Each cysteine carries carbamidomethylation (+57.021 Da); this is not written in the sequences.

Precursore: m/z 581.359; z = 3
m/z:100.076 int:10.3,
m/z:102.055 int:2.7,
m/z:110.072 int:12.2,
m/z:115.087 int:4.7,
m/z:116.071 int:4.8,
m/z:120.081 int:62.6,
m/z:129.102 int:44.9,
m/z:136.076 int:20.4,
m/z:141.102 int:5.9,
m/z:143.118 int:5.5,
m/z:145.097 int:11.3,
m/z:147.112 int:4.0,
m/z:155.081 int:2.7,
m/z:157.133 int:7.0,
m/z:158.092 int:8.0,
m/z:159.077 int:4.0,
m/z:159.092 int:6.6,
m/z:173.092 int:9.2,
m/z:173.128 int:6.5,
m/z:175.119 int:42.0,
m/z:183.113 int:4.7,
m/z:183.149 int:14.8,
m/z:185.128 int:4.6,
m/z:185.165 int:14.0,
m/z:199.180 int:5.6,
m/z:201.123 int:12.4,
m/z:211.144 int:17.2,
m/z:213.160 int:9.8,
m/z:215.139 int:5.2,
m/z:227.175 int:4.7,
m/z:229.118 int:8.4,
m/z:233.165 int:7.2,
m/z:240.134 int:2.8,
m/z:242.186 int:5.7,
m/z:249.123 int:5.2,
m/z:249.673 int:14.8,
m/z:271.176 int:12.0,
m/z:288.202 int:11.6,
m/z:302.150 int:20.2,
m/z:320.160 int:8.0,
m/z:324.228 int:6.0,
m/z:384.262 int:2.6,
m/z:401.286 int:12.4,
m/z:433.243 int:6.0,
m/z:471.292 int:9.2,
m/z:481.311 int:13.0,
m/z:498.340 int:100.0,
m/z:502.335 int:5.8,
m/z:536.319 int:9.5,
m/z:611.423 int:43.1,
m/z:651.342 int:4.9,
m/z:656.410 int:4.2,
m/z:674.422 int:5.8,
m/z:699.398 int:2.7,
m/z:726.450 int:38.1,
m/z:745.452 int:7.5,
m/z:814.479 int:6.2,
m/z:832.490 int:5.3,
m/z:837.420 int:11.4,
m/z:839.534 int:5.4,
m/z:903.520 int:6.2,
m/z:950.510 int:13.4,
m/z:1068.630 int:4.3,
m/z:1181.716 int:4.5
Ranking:
#1 ATFLKLASALDLPLLR (prob. 99%)
Formula: C82H140N20O21 | Theoretical neutral mass: 1741.0502 Da | Intensity explained: 72% | Bond coverage: 14 of 15
Identified fragments:
- 120.08: imm F
- 145.10: a2
- 155.08: b2-H2O
- 157.13: internal LA-CO
- 158.09: y1-NH3
- 159.08: internal AS
- 173.09: b2
- 175.12: y1
- 183.15: internal LP-CO
- 185.13: internal LA
- 199.18: internal LL-CO
- 201.12: internal LD-CO
- 211.14: internal LP
- 227.18: internal LL
- 229.12: internal LD
- 242.19: internal LK
- 249.12: internal TF
- 249.67: y4²⁺
- 271.18: y2-NH3
- 288.20: y2
- 302.15: b3-H2O
- 320.16: b3
- 324.23: internal LPL
- 384.26: y3-NH3
- 401.29: y3
- 433.24: b4
- 481.31: y4-NH3
- 498.34: y4
- 502.34: internal FLKL
- 611.42: y5
- 656.41: b6-H2O
- 674.42: b6
- 726.45: y6
- 745.45: b7
- 814.48: b8-H2O
- 832.49: b8
- 839.53: y7
- 903.52: b9
- 1068.63: y10
- 1181.72: y11

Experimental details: Sample: Homo sapiens. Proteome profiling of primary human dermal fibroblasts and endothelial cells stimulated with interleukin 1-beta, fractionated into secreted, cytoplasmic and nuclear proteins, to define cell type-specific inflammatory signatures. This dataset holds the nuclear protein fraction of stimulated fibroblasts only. Recorded for this sample: material: fibroblast cells; treatment: interleukin 1-beta; extract: nuclear protein fraction; method: data-dependent LC-MS/MS, Q Exactive, label-free. The proteins had been digested by trypsin. Fragmentation was carried out by HCD.